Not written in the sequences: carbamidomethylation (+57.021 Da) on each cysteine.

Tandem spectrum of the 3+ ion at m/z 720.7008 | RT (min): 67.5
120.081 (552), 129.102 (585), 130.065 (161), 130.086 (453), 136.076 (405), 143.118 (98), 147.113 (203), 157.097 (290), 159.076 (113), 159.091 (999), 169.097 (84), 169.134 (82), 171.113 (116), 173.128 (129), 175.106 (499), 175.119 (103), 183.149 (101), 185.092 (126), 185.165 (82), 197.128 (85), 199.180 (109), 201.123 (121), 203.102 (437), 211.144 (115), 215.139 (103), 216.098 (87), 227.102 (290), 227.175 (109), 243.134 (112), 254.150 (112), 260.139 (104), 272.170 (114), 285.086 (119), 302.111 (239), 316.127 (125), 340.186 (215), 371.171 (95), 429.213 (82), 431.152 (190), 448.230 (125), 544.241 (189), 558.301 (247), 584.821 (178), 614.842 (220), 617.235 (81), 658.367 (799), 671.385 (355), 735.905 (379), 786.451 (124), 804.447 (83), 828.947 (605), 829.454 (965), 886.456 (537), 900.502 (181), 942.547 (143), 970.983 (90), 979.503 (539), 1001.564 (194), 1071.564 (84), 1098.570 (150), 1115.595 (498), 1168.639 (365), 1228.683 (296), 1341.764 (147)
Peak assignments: {"159.091": "immonium W", "829.454": "y(13)^2+ isotope", "658.367": "y(5)", "828.947": "y(13)^2+", "979.503": "y(15)^2+", "886.456": "y(14)^2+", "175.106": "a(2)", "1115.595": "y(9)", "203.102": "b(2)", "735.905": "y(12)^2+", "671.385": "y(11)^2+", "1228.683": "y(10)", "558.301": "y(9)^2+", "302.111": "internal WD", "614.842": "y(10)^2+", "544.241": "internal DWEL", "900.502": "y(7)", "1098.570": "y(9)-NH3", "1341.764": "y(11)", "185.092": "b(2)-H2O", "448.230": "y(3)", "316.127": "internal WE", "211.144": "internal PI", "243.134": "internal EL", "199.180": "internal LI-CO", "227.175": "internal LI", "215.139": "internal EL-CO", "175.119": "y(1)", "183.149": "internal PI-CO", "371.171": "b(3)-H2O", "970.983": "y(15)-NH3^2+", "216.098": "internal NT", "429.213": "internal WEL", "617.235": "internal WDWE"}
ID: TTWDWELINTNKPIWSR (confidence 0.99)
Mods: none; Molecular formula: C100H146N26O28; Share of listed intensity explained: 63%; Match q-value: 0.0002; Protein match: Endoplasmin (Hsp90b1, A0A2B4RPD3); Protein positions: 358-374; Neutral mass: 2159.081 Da

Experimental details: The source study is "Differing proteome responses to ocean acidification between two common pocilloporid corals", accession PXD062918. Organism of origin: Stylophora pistillata. Tissue lysed in 5% SDS buffer with grinding and sonication, reduced (DTT), alkylated (IAA), ethanol-precipitated, digested with trypsin, C18 SPE desalted; label-free LC-MS/MS on Q Exactive HF (P. damicornis) and Orbitrap Fusion Lumos. Sample conditions: material: whole body tissue; treatment: seawater pCO2 ~940 ppm; time: 62 days; medium: seawater at 28 C; method: Q Exactive HF, label-free. Protease: trypsin. Fragmentation mode: HCD.